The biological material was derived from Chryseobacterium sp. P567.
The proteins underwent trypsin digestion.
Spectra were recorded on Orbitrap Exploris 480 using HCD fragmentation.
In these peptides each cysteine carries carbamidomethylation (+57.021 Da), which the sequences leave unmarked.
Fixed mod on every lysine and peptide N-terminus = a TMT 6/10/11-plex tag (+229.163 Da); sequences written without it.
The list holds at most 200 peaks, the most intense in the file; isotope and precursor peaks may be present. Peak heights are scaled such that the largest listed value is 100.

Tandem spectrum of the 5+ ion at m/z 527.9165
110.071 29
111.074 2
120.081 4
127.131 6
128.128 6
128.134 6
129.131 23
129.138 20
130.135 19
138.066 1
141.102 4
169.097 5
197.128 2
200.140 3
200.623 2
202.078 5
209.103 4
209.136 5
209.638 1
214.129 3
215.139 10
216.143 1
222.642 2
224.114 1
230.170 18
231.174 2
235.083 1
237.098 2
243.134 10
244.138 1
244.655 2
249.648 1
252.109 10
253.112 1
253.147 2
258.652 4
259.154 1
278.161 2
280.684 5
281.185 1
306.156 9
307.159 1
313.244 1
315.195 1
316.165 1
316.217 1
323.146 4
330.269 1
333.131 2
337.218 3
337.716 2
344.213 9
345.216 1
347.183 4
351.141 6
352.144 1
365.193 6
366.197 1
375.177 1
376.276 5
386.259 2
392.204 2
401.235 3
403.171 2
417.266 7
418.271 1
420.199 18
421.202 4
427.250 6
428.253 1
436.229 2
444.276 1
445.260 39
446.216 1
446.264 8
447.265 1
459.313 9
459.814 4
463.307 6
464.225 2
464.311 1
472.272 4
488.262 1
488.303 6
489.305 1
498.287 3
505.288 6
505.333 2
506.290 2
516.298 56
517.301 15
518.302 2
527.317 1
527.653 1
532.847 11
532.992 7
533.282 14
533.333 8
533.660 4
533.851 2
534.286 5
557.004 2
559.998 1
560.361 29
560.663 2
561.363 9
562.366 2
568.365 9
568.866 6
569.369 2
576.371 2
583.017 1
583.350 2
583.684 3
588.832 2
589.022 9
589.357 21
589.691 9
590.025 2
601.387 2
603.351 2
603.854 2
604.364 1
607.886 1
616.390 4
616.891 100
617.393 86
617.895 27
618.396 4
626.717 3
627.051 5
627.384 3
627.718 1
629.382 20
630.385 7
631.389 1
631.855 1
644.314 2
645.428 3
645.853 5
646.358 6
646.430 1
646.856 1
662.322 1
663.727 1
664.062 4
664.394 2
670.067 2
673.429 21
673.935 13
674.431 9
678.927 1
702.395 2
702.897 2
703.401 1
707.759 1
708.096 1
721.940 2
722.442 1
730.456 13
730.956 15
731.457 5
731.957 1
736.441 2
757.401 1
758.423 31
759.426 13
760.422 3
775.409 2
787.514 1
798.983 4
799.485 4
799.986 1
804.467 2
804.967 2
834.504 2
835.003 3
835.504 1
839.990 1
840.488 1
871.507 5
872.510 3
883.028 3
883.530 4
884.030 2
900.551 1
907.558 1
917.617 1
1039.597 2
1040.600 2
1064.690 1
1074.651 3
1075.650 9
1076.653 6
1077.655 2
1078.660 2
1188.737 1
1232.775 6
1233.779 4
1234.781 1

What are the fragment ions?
{"376.276": "y1+ +K", "463.307": "y2+ +S", "560.361": "y3+ +P", "280.684": "y3++", "917.617": "y4+ +K", "459.313": "y4++", "1064.690": "y5+ +F", "532.847": "y5++", "568.365": "y6++ +A", "1232.775": "y7+ +P", "616.891": "y7++", "673.429": "y8++ +I", "730.456": "y9++ +N", "798.983": "y10++ +H", "532.992": "y10+++", "834.504": "y11++ +A", "883.028": "y12++ +P", "589.022": "y12+++", "626.717": "y13+++ +I", "344.213": "b1+ +N", "445.260": "b2+ +T", "516.298": "b3+ +A", "629.382": "b4+ +I", "758.423": "b5+ +E", "871.507": "b6+ +I", "1039.597": "b8+ +PA", "588.832": "b9++ +H", "645.853": "b10++ +N", "702.395": "b11++ +I", "607.886": "y7-H2O++", "721.940": "y9-NH3++", "427.250": "b2-H2O+", "498.287": "b3-H2O+", "316.217": "a1+", "417.266": "a2+", "488.303": "a3+", "601.387": "a4+", "141.102": "internal PA-CO", "169.097": "internal PA", "209.103": "internal AH", "215.139": "internal IE-CO", "224.114": "internal HN-CO", "243.134": "internal IE", "252.109": "internal HN", "306.156": "internal PAH", "316.165": "internal PAF", "323.146": "internal AHN", "365.193": "internal HNI", "420.199": "internal PAHN", "436.229": "internal AHNI", "505.333": "internal FK", "533.282": "internal PAHNI", "576.371": "internal AFK", "110.071": "imm(H)", "120.081": "imm(F)", "230.170": "intact tag", "127.131": "reporter", "128.128": "reporter", "128.134": "reporter", "129.131": "reporter", "129.138": "reporter", "130.135": "reporter", "111.074": "imm(H) 13C", "216.143": "internal IE-CO 13C", "231.174": "intact tag 13C", "244.138": "internal IE 13C", "253.112": "internal HN 13C", "281.185": "y3++ 13C", "307.159": "internal PAH 13C", "345.216": "b1+ 13C", "366.197": "internal HNI 13C", "418.271": "a2+ 13C", "421.202": "internal PAHN 13C", "428.253": "b2-H2O+ 13C", "446.264": "b2+ 13C", "447.265": "b2+ 13C2", "459.814": "y4++ 13C", "464.311": "y2+ 13C", "489.305": "a3+ 13C", "517.301": "b3+ 13C", "518.302": "b3+ 13C2", "561.363": "y3+ 13C", "562.366": "y3+ 13C2", "568.866": "y6++ 13C", "569.369": "y6++ 13C2", "617.393": "y7++ 13C", "617.895": "y7++ 13C2", "618.396": "y7++ 13C3", "627.051": "y13+++ 13C", "627.384": "y13+++ 13C2", "627.718": "y13+++ 13C3", "630.385": "b4+ 13C", "631.389": "b4+ 13C2", "646.358": "b10++ 13C", "646.856": "b10++ 13C2", "673.935": "y8++ 13C", "674.431": "y8++ 13C2", "702.897": "b11++ 13C", "703.401": "b11++ 13C2", "722.442": "y9-NH3++ 13C", "730.956": "y9++ 13C", "731.457": "y9++ 13C2", "731.957": "y9++ 13C3", "759.426": "b5+ 13C", "799.485": "y10++ 13C", "799.986": "y10++ 13C2", "835.003": "y11++ 13C", "835.504": "y11++ 13C2", "872.510": "b6+ 13C", "883.530": "y12++ 13C", "884.030": "y12++ 13C2", "1040.600": "b8+ 13C", "1233.779": "y7+ 13C", "1234.781": "y7+ 13C2"}

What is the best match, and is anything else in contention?
NTAIEIPAHNIPAFKPSK - very strong, 99%

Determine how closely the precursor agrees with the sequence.
The calculated m/z comes out at 527.9166, for an error of -0.2 ppm.

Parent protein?
DNA-binding protein (AOB46_16145, A0A0N0ZTD9, Chryseobacterium indologenes), residues 66 to 83; it is shared, with other genes numbering 1.

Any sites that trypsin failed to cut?
No missed sites.

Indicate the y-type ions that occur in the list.
y1, y2, y3, y4, y5, y6, y7, y8, y9, y10, y11, y12 and y13.